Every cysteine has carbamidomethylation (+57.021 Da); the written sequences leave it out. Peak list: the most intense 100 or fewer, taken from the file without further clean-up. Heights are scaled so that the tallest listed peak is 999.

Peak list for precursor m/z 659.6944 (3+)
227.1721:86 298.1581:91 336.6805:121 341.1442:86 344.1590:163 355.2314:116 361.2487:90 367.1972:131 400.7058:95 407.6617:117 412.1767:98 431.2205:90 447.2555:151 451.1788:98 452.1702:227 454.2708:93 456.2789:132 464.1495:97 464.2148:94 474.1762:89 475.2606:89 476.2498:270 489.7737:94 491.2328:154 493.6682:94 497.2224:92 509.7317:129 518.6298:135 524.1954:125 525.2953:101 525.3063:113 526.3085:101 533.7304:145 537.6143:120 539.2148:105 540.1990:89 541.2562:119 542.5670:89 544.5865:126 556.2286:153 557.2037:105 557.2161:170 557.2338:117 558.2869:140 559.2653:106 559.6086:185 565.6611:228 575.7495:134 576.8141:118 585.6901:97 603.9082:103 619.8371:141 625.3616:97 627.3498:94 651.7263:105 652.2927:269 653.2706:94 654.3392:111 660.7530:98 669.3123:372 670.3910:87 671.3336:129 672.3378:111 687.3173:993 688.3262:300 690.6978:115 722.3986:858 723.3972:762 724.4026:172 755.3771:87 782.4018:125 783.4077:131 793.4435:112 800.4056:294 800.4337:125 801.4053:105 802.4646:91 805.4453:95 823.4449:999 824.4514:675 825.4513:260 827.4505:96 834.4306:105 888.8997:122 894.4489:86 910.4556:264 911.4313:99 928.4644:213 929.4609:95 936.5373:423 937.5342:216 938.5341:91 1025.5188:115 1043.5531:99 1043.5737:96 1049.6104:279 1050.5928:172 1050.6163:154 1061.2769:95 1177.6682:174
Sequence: QQTESLLQLLTPTYITK 0.99
Modifications: none
Mass error: -10.9 ppm
Matched intensity: 52%
Bond coverage: 6 of 16
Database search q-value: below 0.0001
Neutral mass: 1976.061 Da
Order not fixed by the main ion series: Q1-L6, P12-K17
Marked peaks:
m/z 341.1442: b3-NH3
m/z 355.2314: int(LLQ)
m/z 456.2789: int(QLLT)
m/z 525.3063: y9 2+
m/z 556.2286: b5-H2O
m/z 557.2161: b5-NH3
m/z 557.2338: b5-H2O M+1
m/z 669.3123: b6-H2O
m/z 687.3173: b6
m/z 688.3262: b6 M+1
m/z 722.3986: y6
m/z 723.3972: y6 M+1
m/z 724.4026: y6 M+2
m/z 782.4018: b7-H2O
m/z 800.4056: b7
m/z 801.4053: b7 M+1
m/z 805.4453: y7-H2O
m/z 823.4449: y7
m/z 824.4514: y7 M+1
m/z 825.4513: y7 M+2
m/z 910.4556: b8-H2O
m/z 911.4313: b8-NH3
m/z 928.4644: b8
m/z 929.4609: b8 M+1
m/z 936.5373: y8
m/z 937.5342: y8 M+1
m/z 938.5341: y8 M+2
m/z 1049.6104: y9
m/z 1050.6163: y9 M+1
m/z 1177.6682: y10

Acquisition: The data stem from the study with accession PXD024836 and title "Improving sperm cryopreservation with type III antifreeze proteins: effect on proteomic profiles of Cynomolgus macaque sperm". Experimental condition: organism: Macaca fascicularis; material: sperm. The proteins had been digested by trypsin. The mass spectrometer was timsTOF Pro.